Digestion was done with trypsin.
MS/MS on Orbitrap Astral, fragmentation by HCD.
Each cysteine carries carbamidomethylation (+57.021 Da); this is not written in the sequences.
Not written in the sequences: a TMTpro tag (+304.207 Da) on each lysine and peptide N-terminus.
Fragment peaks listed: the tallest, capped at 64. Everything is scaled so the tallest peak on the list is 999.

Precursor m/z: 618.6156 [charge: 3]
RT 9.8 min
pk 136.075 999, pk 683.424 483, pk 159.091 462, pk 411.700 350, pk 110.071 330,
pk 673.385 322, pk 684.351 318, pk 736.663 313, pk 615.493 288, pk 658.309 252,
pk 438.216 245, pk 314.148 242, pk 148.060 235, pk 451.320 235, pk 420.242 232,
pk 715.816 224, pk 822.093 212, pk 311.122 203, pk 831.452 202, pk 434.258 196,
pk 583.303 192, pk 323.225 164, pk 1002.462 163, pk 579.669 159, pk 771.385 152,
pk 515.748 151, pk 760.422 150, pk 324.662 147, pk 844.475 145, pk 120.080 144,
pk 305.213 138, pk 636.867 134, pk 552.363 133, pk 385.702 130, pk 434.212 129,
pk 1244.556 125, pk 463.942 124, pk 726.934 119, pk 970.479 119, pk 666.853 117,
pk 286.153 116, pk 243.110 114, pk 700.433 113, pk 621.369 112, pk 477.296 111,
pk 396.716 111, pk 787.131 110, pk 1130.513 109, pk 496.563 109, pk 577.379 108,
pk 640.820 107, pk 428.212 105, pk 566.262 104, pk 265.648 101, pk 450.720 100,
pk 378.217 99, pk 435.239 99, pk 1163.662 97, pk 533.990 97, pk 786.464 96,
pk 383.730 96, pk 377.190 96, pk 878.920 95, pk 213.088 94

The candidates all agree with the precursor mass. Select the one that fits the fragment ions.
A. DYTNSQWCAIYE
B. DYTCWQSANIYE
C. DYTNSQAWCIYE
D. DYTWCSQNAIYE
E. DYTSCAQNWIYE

E, sequence DYTSCAQNWIYE.

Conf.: 0.99
Peak assignments:
148.060,y1
311.122,y2
420.242,b1
583.303,b2
684.351,b3
771.385,b4
1002.462,b6
1130.513,b7
1244.556,b8
314.148,AQN internal
136.075,Y immonium
159.091,W immonium
305.213,intact tag